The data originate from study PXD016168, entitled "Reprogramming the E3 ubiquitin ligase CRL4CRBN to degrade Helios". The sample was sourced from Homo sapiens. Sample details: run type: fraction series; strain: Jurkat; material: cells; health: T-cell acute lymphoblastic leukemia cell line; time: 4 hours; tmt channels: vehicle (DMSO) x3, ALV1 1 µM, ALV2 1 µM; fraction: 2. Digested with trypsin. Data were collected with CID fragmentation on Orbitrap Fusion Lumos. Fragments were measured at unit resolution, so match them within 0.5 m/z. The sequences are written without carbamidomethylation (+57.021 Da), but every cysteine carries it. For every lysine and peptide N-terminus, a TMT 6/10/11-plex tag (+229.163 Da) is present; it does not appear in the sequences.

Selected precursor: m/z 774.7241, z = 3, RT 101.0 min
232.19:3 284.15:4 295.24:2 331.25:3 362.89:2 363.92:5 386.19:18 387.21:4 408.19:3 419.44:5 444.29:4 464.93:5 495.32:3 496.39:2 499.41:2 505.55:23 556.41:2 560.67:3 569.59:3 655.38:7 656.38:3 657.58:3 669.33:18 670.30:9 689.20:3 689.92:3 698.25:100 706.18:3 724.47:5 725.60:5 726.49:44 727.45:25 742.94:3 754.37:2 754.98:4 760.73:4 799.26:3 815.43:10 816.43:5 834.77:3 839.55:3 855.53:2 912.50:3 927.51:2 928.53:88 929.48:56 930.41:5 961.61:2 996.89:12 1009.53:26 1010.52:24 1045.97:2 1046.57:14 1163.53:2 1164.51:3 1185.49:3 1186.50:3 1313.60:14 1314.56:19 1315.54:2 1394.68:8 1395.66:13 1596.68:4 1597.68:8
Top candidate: GPDGVCIPCQPGEPGQLVGR
ID confidence: near certain
Modifications: only the fixed ones
Molecular formula: C95[13C]4H161N28[15N]O31S2
Calculated mass: 2321.1459 Da
Mass error: +2.0 ppm
Backbone bonds with an ion: 12 of 19
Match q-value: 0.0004
Taxon: Homo sapiens
Measured neutral mass: 2321.150 Da
Residues the ladder does not order: G1-D3, P8-C9, P11-G12, P14-Q16, G19-R20
Fragment ions:
232.19  y2+
331.25  y3+
444.29  y4+
726.49  y7+
363.92  y7++
855.53  y8+
1009.53  y10+
505.55  y10++
569.59  y11++
1394.68  y13+
698.25  y13++
754.37  y14++
499.41  b3+
556.41  b4+
655.38  b5+
815.43  b6+
928.53  b7+
1185.49  b9+
1313.60  b10+
1596.68  b13+
996.89  b17++
1045.97  b18++
656.38  b5+ 13C
727.45  y7+ 13C
816.43  b6+ 13C
929.48  b7+ 13C